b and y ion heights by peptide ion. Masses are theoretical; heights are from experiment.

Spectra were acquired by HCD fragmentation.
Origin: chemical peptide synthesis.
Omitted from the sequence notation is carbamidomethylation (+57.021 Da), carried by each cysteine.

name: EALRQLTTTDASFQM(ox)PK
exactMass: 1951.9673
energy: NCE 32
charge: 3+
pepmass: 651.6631
mzs: [147.113, 201.087, 244.166, 333.668, 377.184, 391.201, 406.735, 470.272, 507.783, 519.260, 565.296, 598.331, 644.331, 666.328, 711.415, 753.360, 812.462, 820.409, 824.397, 876.951, 913.510, 939.424, 1014.558, 1040.472, 1129.585, 1141.519]
intensities: [61.9, 19.0, 100.0, 9.5, 4.8, 42.8, 9.5, 19.0, 4.8, 52.4, 9.5, 42.8, 9.5, 47.6, 61.9, 100.0, 52.4, 9.5, 57.1, 9.5, 33.3, 38.1, 4.8, 14.3, 28.6, 9.5]
label: ["y_1", "b_2", "y_2", "y_5++", "y_6++", "y_3", "b_7++", "b_4", "b_9++", "y_4", "b_10++", "b_5", "b_12++", "y_5", "b_6", "y_6", "b_7", "y_14++", "y_7", "y_15++", "b_8", "y_8", "b_9", "y_9", "b_10", "y_10"]

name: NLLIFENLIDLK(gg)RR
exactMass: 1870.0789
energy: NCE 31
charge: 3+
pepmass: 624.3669
mzs: [228.134, 341.218, 343.725, 454.302, 571.344, 635.865, 686.442, 709.399, 765.941, 822.483, 879.025]
intensities: [15.0, 15.0, 2.0, 1.0, 4.0, 6.0, 4.0, 54.0, 84.0, 100.0, 1.0]
label: ["b_2", "b_3", "y_4++", "b_4", "y_8++", "y_9++", "y_4", "y_10++", "y_11++", "y_12++", "y_13++"]

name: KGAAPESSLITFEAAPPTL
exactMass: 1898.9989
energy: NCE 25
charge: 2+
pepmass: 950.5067
mzs: [330.202, 427.255, 498.292, 666.346, 701.864, 737.383, 954.525, 1402.721, 1473.758]
intensities: [3.0, 100.0, 4.0, 3.0, 3.0, 2.0, 3.0, 1.0, 10.0]
label: ["y_3", "y_4", "y_5", "b_13++", "b_14++", "b_15++", "b_10", "b_14", "b_15"]

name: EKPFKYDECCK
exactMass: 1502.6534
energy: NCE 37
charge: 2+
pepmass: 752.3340
mzs: [147.113, 258.145, 307.143, 355.198, 467.174, 501.705, 502.266, 575.239, 596.217, 623.765, 687.813, 711.244, 874.307, 908.451, 1002.402, 1037.494, 1149.470, 1246.523]
intensities: [13.0, 6.0, 48.0, 5.0, 41.0, 18.0, 2.0, 11.0, 42.0, 27.0, 4.0, 50.0, 100.0, 1.0, 64.0, 1.0, 32.0, 46.0]
label: ["y_1", "b_2", "y_2", "b_3", "y_3", "y_7++", "b_4", "y_8++", "y_4", "y_9++", "y_10++", "y_5", "y_6", "b_7", "y_7", "b_8", "y_8", "y_9"]

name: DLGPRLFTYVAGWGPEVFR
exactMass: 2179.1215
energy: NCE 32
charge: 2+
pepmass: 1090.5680
mzs: [175.119, 322.187, 383.193, 421.256, 539.294, 647.351, 704.373, 890.452, 947.473, 948.002, 976.513, 1018.510, 1033.055, 1063.557, 1117.579, 1162.625, 1233.663, 1280.642, 1290.684, 1381.690, 1476.763, 1528.758, 1533.785, 1641.842]
intensities: [7.0, 2.0, 2.0, 7.0, 3.0, 3.0, 5.0, 3.0, 5.0, 3.0, 3.0, 8.0, 100.0, 2.0, 6.0, 3.0, 3.0, 6.0, 4.0, 6.0, 4.0, 8.0, 4.0, 5.0]
label: ["y_1", "y_2", "b_4", "y_3", "b_5", "y_5", "y_6", "y_7", "y_8", "y_16++", "y_17++", "y_9", "y_18++", "b_9", "y_10", "b_10", "b_11", "y_11", "b_12", "y_12", "b_13", "y_13", "b_14", "y_14"]

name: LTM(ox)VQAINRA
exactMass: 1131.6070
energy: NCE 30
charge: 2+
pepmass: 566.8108
mzs: [215.139, 362.174, 459.745, 473.283, 510.269, 544.320, 672.379, 771.447, 918.483]
intensities: [18.0, 24.0, 30.0, 28.0, 32.0, 52.0, 100.0, 98.0, 42.0]
label: ["b_2", "b_3", "y_8++", "y_4", "y_9++", "y_5", "y_6", "y_7", "y_8"]

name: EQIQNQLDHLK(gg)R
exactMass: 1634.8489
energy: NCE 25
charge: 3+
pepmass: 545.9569
mzs: [175.119, 258.108, 334.204, 371.193, 391.717, 417.257, 448.259, 512.288, 530.341, 569.310, 633.339, 667.400, 689.881, 753.910, 782.427, 895.511, 1137.612]
intensities: [2.0, 14.0, 3.0, 1.0, 4.0, 2.0, 9.0, 13.0, 3.0, 81.0, 89.0, 5.0, 100.0, 2.0, 5.0, 3.0, 1.0]
label: ["y_1", "b_2", "y_4++", "b_3", "y_5++", "y_2", "y_6++", "y_7++", "y_3", "y_8++", "y_9++", "y_4", "y_10++", "y_11++", "y_5", "y_6", "y_8"]

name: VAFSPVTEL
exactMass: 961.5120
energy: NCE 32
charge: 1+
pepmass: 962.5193
mzs: [171.113, 261.145, 318.181, 362.192, 405.213, 461.261, 502.266, 558.313, 601.334, 645.345, 831.425]
intensities: [21.0, 5.0, 19.0, 35.0, 23.0, 3.0, 23.0, 100.0, 9.0, 13.0, 7.0]
label: ["b_2", "y_2", "b_3", "y_3", "b_4", "y_4", "b_5", "y_5", "b_6", "y_6", "b_8"]

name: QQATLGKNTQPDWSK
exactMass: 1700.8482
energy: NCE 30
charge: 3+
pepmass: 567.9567
mzs: [147.113, 234.145, 257.124, 316.656, 328.162, 420.224, 421.230, 535.251, 552.278, 580.788, 599.315, 632.304, 637.330, 687.854, 723.373, 760.362, 778.379, 787.402, 861.410, 975.453, 1160.569]
intensities: [11.0, 13.0, 7.0, 7.0, 3.0, 25.0, 4.0, 5.0, 5.0, 31.0, 1.0, 100.0, 25.0, 23.0, 42.0, 7.0, 2.0, 1.0, 15.0, 19.0, 6.0]
label: ["y_1", "y_2", "b_2", "y_5++", "b_3", "y_3", "b_8++", "y_4", "y_9++", "y_10++", "b_6", "y_5", "y_11++", "y_12++", "y_13++", "y_6", "b_14++", "y_14++", "y_7", "y_8", "y_10"]

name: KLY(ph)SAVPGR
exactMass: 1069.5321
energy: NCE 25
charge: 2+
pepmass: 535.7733
mzs: [175.119, 232.140, 242.186, 329.193, 428.262, 471.726, 485.216, 499.299, 572.248, 586.331, 643.285, 742.354, 829.360, 839.406, 896.428, 942.444]
intensities: [5.0, 2.0, 7.0, 100.0, 10.0, 13.0, 6.0, 5.0, 2.0, 13.0, 7.0, 65.0, 34.0, 1.0, 2.0, 30.0]
label: ["y_1", "y_2", "b_2", "y_3", "y_4", "y_8++", "b_3", "y_5", "b_4", "y_6", "b_5", "b_6", "y_7", "b_7", "b_8", "y_8"]

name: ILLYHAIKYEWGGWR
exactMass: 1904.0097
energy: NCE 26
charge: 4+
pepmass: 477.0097
mzs: [175.119, 227.175, 331.164, 361.198, 418.220, 468.239, 475.241, 522.593, 541.264, 560.288, 597.806, 597.982, 633.325, 661.320, 701.854, 711.419, 783.386, 790.363, 839.928, 953.426, 1081.521, 1194.605]
intensities: [2.0, 18.0, 2.0, 2.0, 5.0, 42.0, 23.0, 28.0, 7.0, 74.0, 6.0, 100.0, 21.0, 20.0, 28.0, 3.0, 17.0, 6.0, 4.0, 7.0, 2.0, 2.0]
label: ["y_1", "b_2", "y_5++", "y_2", "y_3", "y_11+++", "y_4", "y_12+++", "y_8++", "y_13+++", "y_9++", "y_14+++", "y_10++", "y_5", "y_11++", "b_6", "y_12++", "y_6", "y_13++", "y_7", "y_8", "y_9"]